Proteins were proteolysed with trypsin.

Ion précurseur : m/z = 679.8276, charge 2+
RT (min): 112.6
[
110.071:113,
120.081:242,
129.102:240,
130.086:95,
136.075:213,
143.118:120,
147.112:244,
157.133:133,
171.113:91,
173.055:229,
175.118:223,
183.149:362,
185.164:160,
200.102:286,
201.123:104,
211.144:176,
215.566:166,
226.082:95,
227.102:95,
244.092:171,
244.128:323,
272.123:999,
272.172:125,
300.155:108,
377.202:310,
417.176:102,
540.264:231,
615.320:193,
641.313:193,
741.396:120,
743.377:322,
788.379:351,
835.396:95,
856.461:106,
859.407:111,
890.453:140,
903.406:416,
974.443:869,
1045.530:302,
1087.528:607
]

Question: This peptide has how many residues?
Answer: The peptide has 12 residues.

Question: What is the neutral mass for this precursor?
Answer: 1357.641 Da, which is the difference m/z − 1.00728 multiplied by 2.

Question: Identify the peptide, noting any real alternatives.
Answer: DGVIADFTYTEK [almost certain]

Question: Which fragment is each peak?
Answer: 272.123 -> b3, 974.443 -> y8, 1087.528 -> y9, 903.406 -> y7, 788.379 -> y6, 244.128 -> a3, 377.202 -> y3, 147.112 -> y1, 120.081 -> Imm-F, 129.102 -> y1-H2O, 540.264 -> y4, 173.055 -> b2, 136.075 -> Imm-Y, 641.313 -> y5, 300.155 -> internal IAD, 130.086 -> y1-NH3

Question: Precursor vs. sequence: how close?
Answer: The calculated m/z equals 679.8274; accordingly, the error equals +0.4 ppm.

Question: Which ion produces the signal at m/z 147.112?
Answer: That peak, m/z 147.112, is y1: the last residue (K), charge 1+.

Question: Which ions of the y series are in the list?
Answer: y1, y3, y4, y5, y6, y7, y8 and y9.

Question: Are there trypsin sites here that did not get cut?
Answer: Zero.